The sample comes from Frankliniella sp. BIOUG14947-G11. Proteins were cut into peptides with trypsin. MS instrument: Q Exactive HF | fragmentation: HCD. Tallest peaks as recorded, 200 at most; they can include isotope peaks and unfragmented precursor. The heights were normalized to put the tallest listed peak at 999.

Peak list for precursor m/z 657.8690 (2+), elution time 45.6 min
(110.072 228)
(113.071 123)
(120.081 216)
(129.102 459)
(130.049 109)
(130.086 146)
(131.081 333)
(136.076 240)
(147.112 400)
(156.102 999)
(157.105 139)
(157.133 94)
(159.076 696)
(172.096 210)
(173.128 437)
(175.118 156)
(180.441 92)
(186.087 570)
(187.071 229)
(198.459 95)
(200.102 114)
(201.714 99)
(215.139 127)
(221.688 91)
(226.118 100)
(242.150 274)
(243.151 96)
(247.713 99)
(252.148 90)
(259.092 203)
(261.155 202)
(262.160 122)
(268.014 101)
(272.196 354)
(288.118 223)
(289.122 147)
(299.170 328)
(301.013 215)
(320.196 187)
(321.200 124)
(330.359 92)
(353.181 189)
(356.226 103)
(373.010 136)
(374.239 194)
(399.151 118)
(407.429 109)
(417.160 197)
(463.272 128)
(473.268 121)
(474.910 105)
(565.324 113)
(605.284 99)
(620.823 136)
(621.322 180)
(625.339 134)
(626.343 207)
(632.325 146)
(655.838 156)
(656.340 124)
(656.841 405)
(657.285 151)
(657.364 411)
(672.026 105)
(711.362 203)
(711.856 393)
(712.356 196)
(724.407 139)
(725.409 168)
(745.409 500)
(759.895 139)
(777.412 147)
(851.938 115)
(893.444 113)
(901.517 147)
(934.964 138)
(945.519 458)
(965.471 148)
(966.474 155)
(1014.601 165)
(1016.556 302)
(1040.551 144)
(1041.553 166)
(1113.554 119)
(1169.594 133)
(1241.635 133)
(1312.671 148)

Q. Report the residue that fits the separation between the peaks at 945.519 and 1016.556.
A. A residue mass of 71.037, that of alanine (A), matches the observed gap of 71.037.

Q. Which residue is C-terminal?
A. K, that is, lysine.

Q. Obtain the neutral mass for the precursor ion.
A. Multiplying (m/z − 1.00728) by 2 gives a neutral mass of 1313.723 Da.

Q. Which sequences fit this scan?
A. ANLAK[Lactyl]LEEVAGK
Probability: 90%

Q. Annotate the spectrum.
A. 186.087 [b2+], 745.409 [y7+], 129.102 [y1-H2O+], 945.519 [y8+], 147.112 [y1+], 299.170 [b3+], 1016.556 [y9+], 374.239 [y4+], 353.181 [b4-NH3+], 1041.553 [b9+ iso1], 130.086 [y1-NH3+], 632.325 [y6+], 1040.551 [b9+], 473.268 [y8++], 565.324 [y10++], 356.226 [y4-H2O+]

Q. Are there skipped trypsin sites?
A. Zero.

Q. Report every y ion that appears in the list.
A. y1, y4, y6, y7, y8, y9 and y10.

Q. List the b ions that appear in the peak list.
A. b2, b3 and b9.

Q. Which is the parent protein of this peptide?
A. arginine kinase (LOC113213340, A0A9C6WRU5, Frankliniella occidentalis), residues 320 to 331 (other genes whose proteins hold it: 1).